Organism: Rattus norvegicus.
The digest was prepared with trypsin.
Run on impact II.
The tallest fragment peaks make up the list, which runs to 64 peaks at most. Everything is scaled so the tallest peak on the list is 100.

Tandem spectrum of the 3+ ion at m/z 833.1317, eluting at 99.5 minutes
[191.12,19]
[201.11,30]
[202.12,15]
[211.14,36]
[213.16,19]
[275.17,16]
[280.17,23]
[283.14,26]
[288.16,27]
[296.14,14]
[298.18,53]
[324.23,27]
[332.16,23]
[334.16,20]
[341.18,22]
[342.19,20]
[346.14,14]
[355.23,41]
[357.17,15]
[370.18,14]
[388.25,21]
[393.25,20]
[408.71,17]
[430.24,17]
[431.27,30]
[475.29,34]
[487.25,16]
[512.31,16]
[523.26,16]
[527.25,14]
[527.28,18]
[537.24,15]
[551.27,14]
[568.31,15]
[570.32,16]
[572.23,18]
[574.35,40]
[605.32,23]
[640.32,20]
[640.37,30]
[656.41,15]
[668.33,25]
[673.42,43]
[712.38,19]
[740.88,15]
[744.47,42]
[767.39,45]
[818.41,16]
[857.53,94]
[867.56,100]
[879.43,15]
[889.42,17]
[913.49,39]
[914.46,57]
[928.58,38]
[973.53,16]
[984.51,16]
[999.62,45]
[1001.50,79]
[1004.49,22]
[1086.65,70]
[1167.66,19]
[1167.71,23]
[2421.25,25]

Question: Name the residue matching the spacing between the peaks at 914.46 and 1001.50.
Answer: The residue mass of serine (S) is 87.03, which matches the gap of 87.04.

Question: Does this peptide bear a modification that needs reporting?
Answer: Nope.

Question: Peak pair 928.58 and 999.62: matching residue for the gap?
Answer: The two peaks differ by 71.04; this matches alanine (A), residue mass 71.04.

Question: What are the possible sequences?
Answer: NPDKNVVFSPLSISAALAVVSLGAK 0.99

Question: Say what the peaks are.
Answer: 275.17 y3; 388.25 y4; 475.29 y5; 574.35 y6; 673.42 y7; 744.47 y8; 857.53 y9; 928.58 y10; 999.62 y11; 1086.65 y12; 668.33 b6; 767.39 b7; 914.46 b8; 1001.50 b9; 656.41 y7-NH3; 740.88 b14-H2O++; 1167.66 b24-NH3++; 280.17 internal SPL-H2O; 298.18 internal SPL; 332.16 internal FSP; 341.18 internal PDK; 355.23 internal ALAV

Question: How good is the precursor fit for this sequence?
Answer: Computed m/z 833.1390, giving -8.8 ppm error.

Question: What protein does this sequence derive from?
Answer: Serine protease inhibitor A3N (Serpina3n, P09006), residues 66 to 90; number of other genes with the same peptide: 2.

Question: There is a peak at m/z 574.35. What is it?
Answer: m/z 574.35 corresponds to y6, i.e. the last 6 residues (VSLGAK), charge 1+.

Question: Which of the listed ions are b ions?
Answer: b6, b7, b8 and b9.